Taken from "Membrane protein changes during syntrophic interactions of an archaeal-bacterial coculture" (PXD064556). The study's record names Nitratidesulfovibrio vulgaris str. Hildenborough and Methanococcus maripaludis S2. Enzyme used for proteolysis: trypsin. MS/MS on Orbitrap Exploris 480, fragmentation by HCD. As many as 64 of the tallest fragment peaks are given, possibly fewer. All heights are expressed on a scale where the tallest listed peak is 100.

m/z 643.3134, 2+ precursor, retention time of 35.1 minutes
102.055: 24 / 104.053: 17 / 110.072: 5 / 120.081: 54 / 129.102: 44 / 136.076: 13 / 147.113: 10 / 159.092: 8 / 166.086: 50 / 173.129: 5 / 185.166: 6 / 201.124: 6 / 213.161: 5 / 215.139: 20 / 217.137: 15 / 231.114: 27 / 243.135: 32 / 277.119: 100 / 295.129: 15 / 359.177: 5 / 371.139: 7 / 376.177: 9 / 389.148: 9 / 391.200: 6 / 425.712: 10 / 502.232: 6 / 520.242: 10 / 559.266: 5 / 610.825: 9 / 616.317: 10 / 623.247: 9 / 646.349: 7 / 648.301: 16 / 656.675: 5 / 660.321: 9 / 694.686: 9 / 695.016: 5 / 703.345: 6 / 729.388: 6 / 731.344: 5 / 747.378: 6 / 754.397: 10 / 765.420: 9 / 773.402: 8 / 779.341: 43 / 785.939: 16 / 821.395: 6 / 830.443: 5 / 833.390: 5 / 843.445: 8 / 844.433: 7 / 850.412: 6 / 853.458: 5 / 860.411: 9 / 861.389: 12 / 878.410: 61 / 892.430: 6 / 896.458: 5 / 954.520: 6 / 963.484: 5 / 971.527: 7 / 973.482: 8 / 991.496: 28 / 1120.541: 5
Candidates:
1. FDKEQMVIEF 0.99
Theoretical neutral mass: 1284.6060 Da; Matched intensity: 60%; Bonds covered: 7 of 9; Organism: Methanococcus maripaludis; Stretches of unproven order: F1-K3
Ions assigned:
102.055: 24 (imm. E) / 104.053: 17 (imm. M) / 110.072: 5 (unknown) / 120.081: 54 (imm. F) / 129.102: 44 (unknown) / 136.076: 13 (unknown) / 147.113: 10 (unknown) / 159.092: 8 (unknown) / 166.086: 50 (y1) / 173.129: 5 (unknown) / 185.166: 6 (VI-CO internal) / 201.124: 6 (unknown) / 213.161: 5 (VI internal) / 215.139: 20 (IE-CO internal) / 217.137: 15 (unknown) / 231.114: 27 (unknown) / 243.135: 32 (IE internal) / 277.119: 100 (y2-H2O) / 295.129: 15 (y2) / 359.177: 5 (QMV internal) / 371.139: 7 (EQM-H2O internal) / 376.177: 9 (unknown) / 389.148: 9 (EQM internal) / 391.200: 6 (b3) / 425.712: 10 (unknown) / 502.232: 6 (b4-H2O) / 520.242: 10 (b4) / 559.266: 5 (unknown) / 610.825: 9 (unknown) / 616.317: 10 (unknown) / 623.247: 9 (unknown) / 646.349: 7 (unknown) / 648.301: 16 (b5) / 656.675: 5 (unknown) / 660.321: 9 (unknown) / 694.686: 9 (unknown) / 695.016: 5 (unknown) / 703.345: 6 (unknown) / 729.388: 6 (unknown) / 731.344: 5 (unknown) / 747.378: 6 (unknown) / 754.397: 10 (unknown) / 765.420: 9 (unknown) / 773.402: 8 (unknown) / 779.341: 43 (b6) / 785.939: 16 (unknown) / 821.395: 6 (unknown) / 830.443: 5 (unknown) / 833.390: 5 (unknown) / 843.445: 8 (unknown) / 844.433: 7 (unknown) / 850.412: 6 (a7) / 853.458: 5 (unknown) / 860.411: 9 (unknown) / 861.389: 12 (b7-NH3) / 878.410: 61 (b7) / 892.430: 6 (unknown) / 896.458: 5 (unknown) / 954.520: 6 (unknown) / 963.484: 5 (unknown) / 971.527: 7 (unknown) / 973.482: 8 (b8-H2O) / 991.496: 28 (b8) / 1120.541: 5 (b9)